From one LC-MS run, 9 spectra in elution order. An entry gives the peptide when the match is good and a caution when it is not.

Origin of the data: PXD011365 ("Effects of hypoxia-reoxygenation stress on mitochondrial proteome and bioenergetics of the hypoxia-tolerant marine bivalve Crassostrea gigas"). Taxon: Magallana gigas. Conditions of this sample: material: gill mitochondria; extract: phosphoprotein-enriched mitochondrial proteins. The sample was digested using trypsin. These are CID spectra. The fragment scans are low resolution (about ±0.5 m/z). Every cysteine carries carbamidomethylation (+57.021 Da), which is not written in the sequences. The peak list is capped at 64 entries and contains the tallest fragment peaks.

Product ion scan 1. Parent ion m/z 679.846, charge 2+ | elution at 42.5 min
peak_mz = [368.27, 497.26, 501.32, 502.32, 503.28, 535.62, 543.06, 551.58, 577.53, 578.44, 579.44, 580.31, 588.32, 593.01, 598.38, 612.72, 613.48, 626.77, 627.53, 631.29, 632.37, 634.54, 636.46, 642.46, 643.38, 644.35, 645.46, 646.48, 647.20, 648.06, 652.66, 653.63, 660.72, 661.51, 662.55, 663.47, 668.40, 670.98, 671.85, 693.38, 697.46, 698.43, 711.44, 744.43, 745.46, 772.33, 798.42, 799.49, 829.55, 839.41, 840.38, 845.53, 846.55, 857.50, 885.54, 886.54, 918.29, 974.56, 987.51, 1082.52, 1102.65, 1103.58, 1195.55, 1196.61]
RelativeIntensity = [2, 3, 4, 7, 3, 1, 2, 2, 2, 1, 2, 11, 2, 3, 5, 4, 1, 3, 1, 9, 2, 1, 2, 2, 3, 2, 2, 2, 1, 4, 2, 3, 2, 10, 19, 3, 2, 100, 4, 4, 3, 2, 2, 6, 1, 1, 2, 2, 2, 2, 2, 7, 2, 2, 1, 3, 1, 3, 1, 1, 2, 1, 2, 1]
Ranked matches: {"QQQETLENQLK": 0.99}
Mods: none
Molecular formula: C56H95N17O22
Bond coverage: 5 of 10
Protein match: Uncharacterized protein (A0A8W8KUJ4)
Protein's organism: Magallana gigas
Fragment matches: 502.32 = y4 | 631.29 = y5 | 744.43 = y6 | 845.53 = y7 | 974.56 = y8 | 368.27 = b3-NH3 | 497.26 = b4-NH3 | 598.38 = b5-NH3 | 670.98 = parent-H2O++ | 503.28 = y4 M+1 | 632.37 = y5 M+1 | 745.46 = y6 M+1 | 846.55 = y7 M+1

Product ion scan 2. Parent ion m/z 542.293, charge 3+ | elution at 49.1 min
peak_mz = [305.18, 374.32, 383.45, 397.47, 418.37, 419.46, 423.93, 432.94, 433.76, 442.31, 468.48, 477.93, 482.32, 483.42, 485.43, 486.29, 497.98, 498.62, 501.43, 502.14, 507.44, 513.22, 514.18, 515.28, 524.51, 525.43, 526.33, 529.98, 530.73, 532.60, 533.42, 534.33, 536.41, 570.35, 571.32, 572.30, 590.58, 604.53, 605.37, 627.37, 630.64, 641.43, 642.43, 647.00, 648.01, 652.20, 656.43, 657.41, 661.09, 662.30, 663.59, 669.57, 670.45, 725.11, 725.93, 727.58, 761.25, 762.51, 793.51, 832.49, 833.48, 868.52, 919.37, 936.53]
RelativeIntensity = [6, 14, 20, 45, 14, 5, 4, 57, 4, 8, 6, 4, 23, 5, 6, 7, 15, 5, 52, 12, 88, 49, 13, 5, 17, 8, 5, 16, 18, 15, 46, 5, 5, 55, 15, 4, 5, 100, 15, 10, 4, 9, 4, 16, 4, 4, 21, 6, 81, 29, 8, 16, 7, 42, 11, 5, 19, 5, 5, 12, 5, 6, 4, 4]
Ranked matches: {"LRSEGLHAVDEIKAS": 0.98}
Mods: none
Molecular formula: C69H117N21O24
Bond coverage: 9 of 14
Fragment matches: 305.18 = y3 | 418.37 = y4 | 761.25 = y7 | 832.49 = y8 | 485.43 = y9++ | 570.35 = y11++ | 486.29 = b4 | 656.43 = b6 | 793.51 = b7 | 397.47 = b7++ | 432.94 = b8++ | 482.32 = b9++ | 604.53 = b11++ | 661.09 = b12++ | 725.11 = b13++ | 507.44 = b14+++ | 530.73 = b10-H2O++ | 419.46 = y4 M+1 | 657.41 = b6 M+1 | 833.48 = y8 M+1

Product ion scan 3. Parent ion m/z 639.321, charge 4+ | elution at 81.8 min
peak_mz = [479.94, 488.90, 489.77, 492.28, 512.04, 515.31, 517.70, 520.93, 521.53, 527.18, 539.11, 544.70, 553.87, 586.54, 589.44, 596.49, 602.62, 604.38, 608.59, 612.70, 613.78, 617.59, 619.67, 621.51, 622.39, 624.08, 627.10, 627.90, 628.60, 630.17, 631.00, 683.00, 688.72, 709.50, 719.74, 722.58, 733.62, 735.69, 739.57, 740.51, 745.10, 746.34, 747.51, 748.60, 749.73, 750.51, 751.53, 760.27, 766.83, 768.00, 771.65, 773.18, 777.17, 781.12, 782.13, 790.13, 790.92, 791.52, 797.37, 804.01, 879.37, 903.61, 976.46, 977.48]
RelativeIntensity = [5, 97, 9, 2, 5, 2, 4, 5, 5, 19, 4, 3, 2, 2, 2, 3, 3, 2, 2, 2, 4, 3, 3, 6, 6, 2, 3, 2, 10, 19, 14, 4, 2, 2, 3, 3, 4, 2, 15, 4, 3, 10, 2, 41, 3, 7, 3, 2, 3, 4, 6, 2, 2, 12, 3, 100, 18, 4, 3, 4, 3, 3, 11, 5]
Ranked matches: {"FGKEDTSQTKLELTPEEETMIK": 0.90}
Mods: none
Molecular formula: C110H180N26O41S
Bond coverage: 4 of 21
Fragment matches: 621.51 = y5 | 750.51 = y6 | 488.90 = y8++ | 739.57 = b13++ | 790.13 = b14++ | 527.18 = b14+++ | 781.12 = y13++ or b14-H2O++ | 976.46 = y8 or b9-H2O | 751.53 = y6 M+1

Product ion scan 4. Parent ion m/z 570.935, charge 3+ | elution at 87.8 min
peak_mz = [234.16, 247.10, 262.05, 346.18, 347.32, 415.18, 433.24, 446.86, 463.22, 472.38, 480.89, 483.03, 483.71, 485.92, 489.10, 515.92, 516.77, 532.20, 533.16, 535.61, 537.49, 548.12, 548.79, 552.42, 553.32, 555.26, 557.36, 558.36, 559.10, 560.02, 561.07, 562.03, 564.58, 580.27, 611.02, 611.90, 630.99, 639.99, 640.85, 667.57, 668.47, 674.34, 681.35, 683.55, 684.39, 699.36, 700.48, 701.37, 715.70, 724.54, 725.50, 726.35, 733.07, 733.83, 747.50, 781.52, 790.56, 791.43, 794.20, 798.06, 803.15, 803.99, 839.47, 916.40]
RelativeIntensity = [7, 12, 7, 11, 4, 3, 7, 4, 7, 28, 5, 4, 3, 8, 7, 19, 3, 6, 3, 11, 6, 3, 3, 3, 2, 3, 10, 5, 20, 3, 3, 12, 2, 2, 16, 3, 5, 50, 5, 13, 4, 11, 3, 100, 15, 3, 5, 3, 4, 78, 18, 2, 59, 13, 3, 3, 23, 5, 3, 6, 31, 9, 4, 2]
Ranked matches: {"MDVSFTSPVFHSSNR": 0.99}
Mods: none
Molecular formula: C74H111N21O24S
Bond coverage: 9 of 14
Fragment matches: 463.22 = y4 | 747.50 = y6 | 472.38 = y8++ | 515.92 = y9++ | 639.99 = y11++ | 683.55 = y12++ | 733.07 = y13++ | 790.56 = y14++ | 247.10 = b2 | 346.18 = b3 | 580.27 = b5 | 681.35 = b6 | 557.36 = y10-H2O++ | 674.34 = y12-H2O++

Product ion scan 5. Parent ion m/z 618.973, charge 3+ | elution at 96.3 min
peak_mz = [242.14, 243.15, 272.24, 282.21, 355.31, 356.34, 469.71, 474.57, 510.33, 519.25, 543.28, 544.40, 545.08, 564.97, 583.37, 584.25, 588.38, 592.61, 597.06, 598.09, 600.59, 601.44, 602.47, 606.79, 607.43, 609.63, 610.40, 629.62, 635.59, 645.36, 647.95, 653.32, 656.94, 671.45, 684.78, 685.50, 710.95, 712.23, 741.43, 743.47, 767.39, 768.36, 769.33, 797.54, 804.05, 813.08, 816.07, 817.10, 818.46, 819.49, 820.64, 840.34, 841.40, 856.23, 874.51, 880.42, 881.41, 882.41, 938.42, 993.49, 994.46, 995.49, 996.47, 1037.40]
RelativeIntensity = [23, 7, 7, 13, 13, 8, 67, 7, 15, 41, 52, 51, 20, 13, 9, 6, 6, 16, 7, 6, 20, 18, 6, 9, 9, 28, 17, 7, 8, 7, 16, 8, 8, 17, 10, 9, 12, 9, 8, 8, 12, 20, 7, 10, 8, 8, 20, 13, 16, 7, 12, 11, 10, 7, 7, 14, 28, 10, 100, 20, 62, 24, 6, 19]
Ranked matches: {"VMVDAEQTYFQPAISR": 0.90}
Mods: none
Molecular formula: C82H127N21O26S
Bond coverage: 7 of 15
Fragment matches: 543.28 = y5 | 272.24 = y5++ | 671.45 = y6 | 818.46 = y7 | 813.08 = y14++ | 645.36 = b6 | 874.51 = b8 | 1037.40 = b9 | 519.25 = b9++ | 592.61 = b10++ | 656.94 = b11++ | 797.54 = b14++ | 653.32 = y6-H2O | 510.33 = b9-H2O++ | 647.95 = b11-H2O++ | 819.49 = y7 M+1

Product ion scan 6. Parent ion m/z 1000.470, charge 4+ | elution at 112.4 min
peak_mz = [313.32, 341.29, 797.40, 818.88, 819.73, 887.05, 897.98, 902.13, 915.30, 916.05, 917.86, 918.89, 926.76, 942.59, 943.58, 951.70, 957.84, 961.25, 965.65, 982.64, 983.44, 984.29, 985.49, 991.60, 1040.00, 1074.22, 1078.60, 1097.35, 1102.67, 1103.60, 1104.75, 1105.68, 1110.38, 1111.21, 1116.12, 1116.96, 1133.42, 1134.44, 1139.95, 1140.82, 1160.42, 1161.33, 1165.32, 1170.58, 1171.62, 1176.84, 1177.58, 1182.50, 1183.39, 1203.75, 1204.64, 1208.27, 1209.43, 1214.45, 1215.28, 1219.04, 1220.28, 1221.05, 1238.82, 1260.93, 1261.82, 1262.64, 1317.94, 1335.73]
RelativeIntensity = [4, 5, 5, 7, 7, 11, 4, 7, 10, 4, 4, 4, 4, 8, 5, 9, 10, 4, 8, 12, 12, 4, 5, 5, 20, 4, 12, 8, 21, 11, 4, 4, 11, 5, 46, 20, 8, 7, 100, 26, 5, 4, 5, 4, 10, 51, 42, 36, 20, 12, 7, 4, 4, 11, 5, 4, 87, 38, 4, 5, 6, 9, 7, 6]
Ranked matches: {"LGGILQANDGNCHLDSNGM(ox)YTDSSNKDYPSLSQIAVK": 0.90}
Mods: oxidation on M19
Molecular formula: C167H264N48O62S2
Bond coverage: 7 of 36
Fragment matches: 942.59 = y9 | 818.88 = y15++ | 1040.00 = y28+++ | 1139.95 = y31+++ | 1220.28 = y33+++ | 341.29 = b4 | 918.89 = b18++ | 965.65 = b27+++ | 1203.75 = y11-NH3 | 1110.38 = y20++ or y30-H2O+++ | 1182.50 = b22++ or y32+++ | 943.58 = y9 M+1 | 1204.64 = y11-NH3 M+1

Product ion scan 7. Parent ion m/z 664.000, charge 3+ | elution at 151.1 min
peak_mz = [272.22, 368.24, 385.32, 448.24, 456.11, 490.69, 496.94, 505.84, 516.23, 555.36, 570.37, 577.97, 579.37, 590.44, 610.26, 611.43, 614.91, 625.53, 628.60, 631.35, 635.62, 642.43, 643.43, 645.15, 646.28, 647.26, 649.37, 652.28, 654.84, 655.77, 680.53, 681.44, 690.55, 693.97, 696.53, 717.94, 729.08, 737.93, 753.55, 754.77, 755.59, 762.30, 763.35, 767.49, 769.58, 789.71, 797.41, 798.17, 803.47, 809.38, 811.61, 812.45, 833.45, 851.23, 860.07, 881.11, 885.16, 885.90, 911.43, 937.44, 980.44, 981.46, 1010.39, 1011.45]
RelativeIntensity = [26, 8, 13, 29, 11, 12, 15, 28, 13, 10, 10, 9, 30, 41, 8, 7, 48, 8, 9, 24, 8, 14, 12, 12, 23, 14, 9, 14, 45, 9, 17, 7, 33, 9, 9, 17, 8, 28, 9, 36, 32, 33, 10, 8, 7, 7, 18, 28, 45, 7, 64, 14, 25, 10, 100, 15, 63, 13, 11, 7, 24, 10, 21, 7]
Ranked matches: {"QLAEQNLNVFAMDMIPR": 0.90}
Mods: none
Molecular formula: C86H140N24O26S2
Bond coverage: 10 of 16
Protein match: NAD(P) transhydrogenase, mitochondrial (CGI_10012611, K1QU53)
Protein's organism: Magallana gigas
Fragment matches: 272.22 = y2 | 385.32 = y3 | 516.23 = y4 | 631.35 = y5 | 762.30 = y6 | 833.45 = y7 | 980.44 = y8 | 490.69 = y8++ | 570.37 = b5 | 797.41 = b7 | 911.43 = b8 | 1010.39 = b9 | 505.84 = b9++ | 579.37 = b10++ | 614.91 = b11++ | 680.53 = b12++ | 737.93 = b13++ | 803.47 = b14++ | 860.07 = b15++ | 368.24 = y3-NH3 | 496.94 = b9-H2O++ | 729.08 = b13-H2O++ | 763.35 = y6 M+1 | 981.46 = y8 M+1 | 1011.45 = b9 M+1

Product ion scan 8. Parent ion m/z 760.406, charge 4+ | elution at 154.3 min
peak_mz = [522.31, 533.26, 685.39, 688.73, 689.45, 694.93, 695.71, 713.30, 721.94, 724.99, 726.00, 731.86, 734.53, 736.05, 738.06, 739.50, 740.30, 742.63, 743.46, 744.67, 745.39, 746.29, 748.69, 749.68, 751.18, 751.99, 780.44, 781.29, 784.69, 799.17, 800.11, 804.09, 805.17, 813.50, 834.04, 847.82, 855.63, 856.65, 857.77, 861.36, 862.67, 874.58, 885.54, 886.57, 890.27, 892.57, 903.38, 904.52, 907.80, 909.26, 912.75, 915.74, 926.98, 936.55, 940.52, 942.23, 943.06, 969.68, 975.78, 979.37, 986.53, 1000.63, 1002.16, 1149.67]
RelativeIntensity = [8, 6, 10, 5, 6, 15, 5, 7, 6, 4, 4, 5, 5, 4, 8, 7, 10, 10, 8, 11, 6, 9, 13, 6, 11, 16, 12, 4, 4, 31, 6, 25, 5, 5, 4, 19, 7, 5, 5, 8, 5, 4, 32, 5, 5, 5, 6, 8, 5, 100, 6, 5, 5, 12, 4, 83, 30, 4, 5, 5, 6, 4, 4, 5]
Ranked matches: {"NTVALMAAGQPFKIPVTIEDASVYPHIR": 0.80, "PVLIMCVLSYFVLMGVLTVYTTYVEK": 0.05}
Fragment matches, assuming the first: 522.31 = y4 | 685.39 = y5 | 799.17 = y14++ | 694.93 = y18+++ | 780.44 = y21+++ | 804.09 = y22+++ | 847.82 = y23+++ | 885.54 = y24+++ | 909.26 = y25+++ | 942.23 = y26+++ or y8

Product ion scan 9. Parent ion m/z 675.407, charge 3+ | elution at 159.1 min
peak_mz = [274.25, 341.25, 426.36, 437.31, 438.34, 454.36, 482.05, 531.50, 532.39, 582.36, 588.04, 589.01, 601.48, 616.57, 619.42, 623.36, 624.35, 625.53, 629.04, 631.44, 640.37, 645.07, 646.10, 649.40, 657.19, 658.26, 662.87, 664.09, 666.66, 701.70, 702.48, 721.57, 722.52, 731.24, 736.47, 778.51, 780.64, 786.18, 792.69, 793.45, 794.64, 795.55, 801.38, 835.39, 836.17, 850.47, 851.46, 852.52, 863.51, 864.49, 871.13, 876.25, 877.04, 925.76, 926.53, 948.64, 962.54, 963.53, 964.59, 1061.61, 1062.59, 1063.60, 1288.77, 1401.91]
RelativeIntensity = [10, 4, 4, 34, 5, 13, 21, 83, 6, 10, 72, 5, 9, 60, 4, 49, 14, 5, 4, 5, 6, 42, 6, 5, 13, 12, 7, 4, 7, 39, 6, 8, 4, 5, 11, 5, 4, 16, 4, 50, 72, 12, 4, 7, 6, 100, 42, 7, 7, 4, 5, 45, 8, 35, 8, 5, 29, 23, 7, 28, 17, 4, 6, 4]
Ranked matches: {"IGLAVGAPIAVVLGGLWYVR": 0.99}
Mods: none
Molecular formula: C98H158N24O22
Bond coverage: 13 of 19
Fragment matches: 274.25 = y2 | 437.31 = y3 | 623.36 = y4 | 736.47 = y5 | 793.45 = y6 | 850.47 = y7 | 963.53 = y8 | 1062.59 = y9 | 786.18 = y15++ | 871.13 = y17++ | 454.36 = b5 | 582.36 = b7 | 863.51 = b10 | 962.54 = b11 | 482.05 = b11++ | 1061.61 = b12 | 531.50 = b12++ | 588.04 = b13++ | 616.57 = b14++ | 1288.77 = b15 | 645.07 = b15++ | 1401.91 = b16 | 701.70 = b16++ | 794.64 = b17++ | 876.25 = b18++ | 925.76 = b19++ | 438.34 = y3 M+1 | 624.35 = y4 M+1 | 851.46 = y7 M+1 | 864.49 = b10 M+1 | 964.59 = y8 M+1 | 1063.60 = y9 M+1